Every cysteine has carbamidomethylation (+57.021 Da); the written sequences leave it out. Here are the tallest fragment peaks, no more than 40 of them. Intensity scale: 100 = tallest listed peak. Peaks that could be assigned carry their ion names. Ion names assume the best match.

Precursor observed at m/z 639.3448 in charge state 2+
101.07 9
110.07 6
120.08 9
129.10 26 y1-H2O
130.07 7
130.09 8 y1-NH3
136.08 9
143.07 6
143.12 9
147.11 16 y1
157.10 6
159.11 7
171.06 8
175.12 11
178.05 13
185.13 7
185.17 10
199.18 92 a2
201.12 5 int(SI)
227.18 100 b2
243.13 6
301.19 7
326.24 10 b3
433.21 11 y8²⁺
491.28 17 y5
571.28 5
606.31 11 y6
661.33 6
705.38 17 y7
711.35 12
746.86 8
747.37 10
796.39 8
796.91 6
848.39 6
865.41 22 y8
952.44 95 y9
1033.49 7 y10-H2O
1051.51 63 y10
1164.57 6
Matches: {"LLVSCVDSGSIK": "99%"}
Modifications: only the fixed ones
Chemical formula: C54H96N14O19S
Precursor error: +4.2 ppm
Bond coverage: 7 of 11
Organism: Saccharomyces cerevisiae
Precursor neutral mass: 1276.675 Da

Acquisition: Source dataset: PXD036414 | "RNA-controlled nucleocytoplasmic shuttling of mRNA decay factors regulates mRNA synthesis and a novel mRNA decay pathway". The analysed material came from Saccharomyces cerevisiae. Sample details: treatment: anti-FLAG pull-down (bait Xrn1-FLAG); extract: SDS-PAGE in-gel tryptic digest. For digestion, trypsin was used. Which instrument and fragmentation? Q Exactive and HCD.